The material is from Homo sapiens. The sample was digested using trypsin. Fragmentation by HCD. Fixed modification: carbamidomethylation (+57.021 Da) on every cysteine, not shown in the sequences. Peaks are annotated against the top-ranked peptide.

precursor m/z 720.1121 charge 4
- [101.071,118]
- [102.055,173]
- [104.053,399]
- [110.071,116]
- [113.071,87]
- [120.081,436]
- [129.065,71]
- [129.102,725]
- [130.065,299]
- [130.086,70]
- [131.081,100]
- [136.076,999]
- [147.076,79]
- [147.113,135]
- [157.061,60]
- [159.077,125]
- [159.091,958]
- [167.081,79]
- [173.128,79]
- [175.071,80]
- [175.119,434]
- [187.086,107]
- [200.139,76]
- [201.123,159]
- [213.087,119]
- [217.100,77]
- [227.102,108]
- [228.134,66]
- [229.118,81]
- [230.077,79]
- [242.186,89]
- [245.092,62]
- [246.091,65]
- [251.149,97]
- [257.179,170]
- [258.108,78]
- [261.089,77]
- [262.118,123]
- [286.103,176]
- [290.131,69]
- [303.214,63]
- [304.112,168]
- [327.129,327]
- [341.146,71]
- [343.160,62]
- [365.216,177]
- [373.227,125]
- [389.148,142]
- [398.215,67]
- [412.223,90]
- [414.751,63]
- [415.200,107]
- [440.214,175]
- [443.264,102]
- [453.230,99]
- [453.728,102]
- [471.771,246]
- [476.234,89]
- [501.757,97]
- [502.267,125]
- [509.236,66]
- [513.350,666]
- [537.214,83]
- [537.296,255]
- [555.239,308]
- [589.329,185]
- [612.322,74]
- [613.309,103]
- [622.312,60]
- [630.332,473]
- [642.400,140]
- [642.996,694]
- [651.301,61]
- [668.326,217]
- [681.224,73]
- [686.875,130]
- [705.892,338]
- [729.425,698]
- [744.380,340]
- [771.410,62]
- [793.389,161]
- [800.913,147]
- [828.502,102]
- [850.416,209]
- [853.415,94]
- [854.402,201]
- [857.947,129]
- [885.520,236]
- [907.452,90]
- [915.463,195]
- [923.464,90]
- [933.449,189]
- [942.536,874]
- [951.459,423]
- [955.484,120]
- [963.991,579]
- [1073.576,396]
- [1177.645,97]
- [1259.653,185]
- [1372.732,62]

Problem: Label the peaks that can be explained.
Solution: 175.119 y1; 303.214 y2; 513.350 y4; 257.179 y4(2+); 729.425 y6; 365.216 y6(2+); 414.751 y7(2+); 885.520 y8; 443.264 y8(2+); 942.536 y9; 471.771 y9(2+); 1073.576 y10; 537.296 y10(2+); 1259.653 y11; 1372.732 y12; 686.875 y12(2+); 744.380 y13(2+); 857.947 y15(2+); 915.463 y16(2+); 963.991 y17(2+); 642.996 y17(3+); 242.186 b2; 373.227 b3; 502.267 b4; 630.332 b5; 793.389 b6; 850.416 b7; 951.459 b8; 476.234 b8(2+); 200.139 y3-NH3(2+); 955.484 y17-NH3(2+); 612.322 b5-H2O; 933.449 b8-H2O; 923.464 a8; 131.081 internal GT-CO; 159.077 internal GT; 201.123 internal ID-CO; 213.087 internal PN[Deamidated]; 227.102 internal EP; 228.134 internal NI; 229.118 internal ID; 230.077 internal N[Deamidated]N; 246.091 internal MGG; 258.108 internal EQ; 261.089 internal ME; 327.129 internal PN[Deamidated]N; 343.160 internal N[Deamidated]NI; 389.148 internal MEQ; 415.200 internal DIW; 440.214 internal PN[Deamidated]NI; 555.239 internal PN[Deamidated]NID; 668.326 internal PN[Deamidated]NIDI; 101.071 imm. Q; 102.055 imm. E; 104.053 imm. M; 136.076 imm. Y; 159.091 imm. W

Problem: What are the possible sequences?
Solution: KLMEQYGTPN[Deamidated]NIDIWMGGVSEPLKR [90%] / KLMEQYGTPNN[Deamidated]IDIWMGGVSEPLKR [5%]
The peaks do not settle the modification site.

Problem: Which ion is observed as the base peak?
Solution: You are looking at imm. Y at m/z 136.076, which corresponds to the immonium ion of tyrosine.

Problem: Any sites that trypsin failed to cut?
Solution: 2 missed, following K1 and K24.

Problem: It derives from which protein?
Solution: Myeloperoxidase (MPO, P05164), residues 629 to 653.